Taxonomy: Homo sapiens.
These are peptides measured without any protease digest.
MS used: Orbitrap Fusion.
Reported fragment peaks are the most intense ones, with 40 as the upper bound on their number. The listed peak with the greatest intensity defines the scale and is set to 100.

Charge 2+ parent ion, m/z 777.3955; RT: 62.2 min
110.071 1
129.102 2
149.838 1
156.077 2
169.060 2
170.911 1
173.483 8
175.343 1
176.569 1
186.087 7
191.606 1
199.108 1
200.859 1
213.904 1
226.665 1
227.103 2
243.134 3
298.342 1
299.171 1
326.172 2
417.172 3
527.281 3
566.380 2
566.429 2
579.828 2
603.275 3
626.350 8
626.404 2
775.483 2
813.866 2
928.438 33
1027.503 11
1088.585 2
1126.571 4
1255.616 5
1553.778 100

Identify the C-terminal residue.
Histidine, symbol H.

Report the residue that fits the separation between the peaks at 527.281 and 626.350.
Spacing 99.069 -> valine (V), residue mass 99.068.

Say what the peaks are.
156.077 y1+ +H, 417.172 y4+ +SSS, 603.275 y6+ +SV, 928.438 y9+ +PEV, 1027.503 y10+ +V, 1126.571 y11+ +V, 1255.616 y12+ +E, 186.087 b2+ +GQ, 299.171 b3+ +I, 527.281 b5+ +EV, 626.350 b6+ +V, 169.060 b2-NH3+, 1553.778 precursor+, 326.172 internal-VPE, 110.071 imm(H)

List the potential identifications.
GQIEVVPEVSVSSSH
Estimated probability: 0.99
Also possible: none close

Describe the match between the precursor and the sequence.
The expected m/z is 777.3939, making the error +2.0 ppm.

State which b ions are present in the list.
b2, b3, b5 and b6.

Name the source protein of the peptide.
PHD finger protein 3 (PHF3, Q92576), residues 205 to 219.

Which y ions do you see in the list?
y1, y4, y6, y9, y10, y11 and y12.